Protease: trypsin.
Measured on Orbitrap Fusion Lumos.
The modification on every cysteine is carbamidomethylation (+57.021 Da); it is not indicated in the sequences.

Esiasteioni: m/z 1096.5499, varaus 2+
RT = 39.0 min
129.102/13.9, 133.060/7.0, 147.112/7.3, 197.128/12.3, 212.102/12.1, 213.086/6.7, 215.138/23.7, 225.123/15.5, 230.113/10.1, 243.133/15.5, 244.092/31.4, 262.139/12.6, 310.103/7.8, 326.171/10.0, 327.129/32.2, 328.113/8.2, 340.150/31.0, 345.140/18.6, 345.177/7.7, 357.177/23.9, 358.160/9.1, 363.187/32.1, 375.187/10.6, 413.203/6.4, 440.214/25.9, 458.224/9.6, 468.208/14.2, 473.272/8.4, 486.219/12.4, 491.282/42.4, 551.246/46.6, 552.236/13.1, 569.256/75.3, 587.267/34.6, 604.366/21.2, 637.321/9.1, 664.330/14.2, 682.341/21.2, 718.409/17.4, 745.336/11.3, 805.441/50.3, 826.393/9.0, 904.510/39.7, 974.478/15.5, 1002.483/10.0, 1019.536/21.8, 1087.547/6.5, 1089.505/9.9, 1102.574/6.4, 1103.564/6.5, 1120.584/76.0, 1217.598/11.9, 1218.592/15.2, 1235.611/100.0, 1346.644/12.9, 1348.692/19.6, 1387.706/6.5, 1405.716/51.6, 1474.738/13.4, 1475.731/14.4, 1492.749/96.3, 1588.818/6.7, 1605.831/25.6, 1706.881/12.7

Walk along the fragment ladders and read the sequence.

At charge 2+, a precursor m/z of 1096.5499 gives a neutral mass of 2191.085 Da.

y ions in order from the C-terminus, measured from water plus a proton (19.018):
y1 147.112: +128.094 = K
y2 262.139: +115.027 = D
y3 363.187: +101.048 = T
y4 491.282: +128.095 = K
y5 604.366: +113.084 = L/I
y6 718.409: +114.043 = N
y7 805.441: +87.032 = S
y8 904.510: +99.069 = V
y9 1019.536: +115.026 = D
y10 1120.584: +101.048 = T
y11 1235.611: +115.027 = maybe D
y12 1348.692: +113.081 = L/I
y13 1405.716: +57.024 = G
y14 1492.749: +87.033 = S
y15 1605.831: +113.082 = L/I
y16 1706.881: +101.050 = T
From the end of the y ladder to the whole peptide (MH+): 485.21 = residues not identified by this step

b ladder, read from the N-terminal end, beginning with a proton (1.007):
b2 243.133: +242.126 = maybe E + L/I, or K + N; order not shown
b3 358.160: +115.027 = D
b4 486.219: +128.059 = Q
b5 587.267: +101.048 = T

That gives <242.126>DQTLSGL<115.027>TDVSNLKTDK; these steps do not settle the rest. L is written for L/I.

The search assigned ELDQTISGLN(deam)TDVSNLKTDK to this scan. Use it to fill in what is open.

- EL: calculated 242.127, observed 242.126
- N(deam): calculated 115.027, observed 115.027
Whole peptide: calculated 2191.086 Da, measured 2191.085.

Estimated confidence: 0.99
Assigned peaks: 147.112: y1, 262.139: y2, 363.187: y3, 491.282: y4, 604.366: y5, 718.409: y6, 805.441: y7, 904.510: y8, 1019.536: y9, 1120.584: y10, 1235.611: y11, 1348.692: y12, 1405.716: y13, 1492.749: y14, 1605.831: y15, 1706.881: y16, 243.133: b2, 358.160: b3, 486.219: b4, 587.267: b5, 129.102: y1-H2O, 345.177: y3-H2O, 473.272: y4-H2O, 1102.574: y10-H2O, 1103.564: y10-NH3, 1217.598: y11-H2O, 1218.592: y11-NH3, 1387.706: y13-H2O, 1474.738: y14-H2O, 1475.731: y14-NH3, 1588.818: y15-NH3, 225.123: b2-H2O, 340.150: b3-H2O, 468.208: b4-H2O, 569.256: b5-H2O, 682.341: b6-H2O, 826.393: b8-H2O, 215.138: a2, 458.224: a4, 1087.547: p-H2O^2, 212.102: int. QT-H2O, 230.113: int. QT, 244.092: int. DQ, 327.129: int. DQT-H2O, 345.140: int. DQT, 357.177: int. LDQ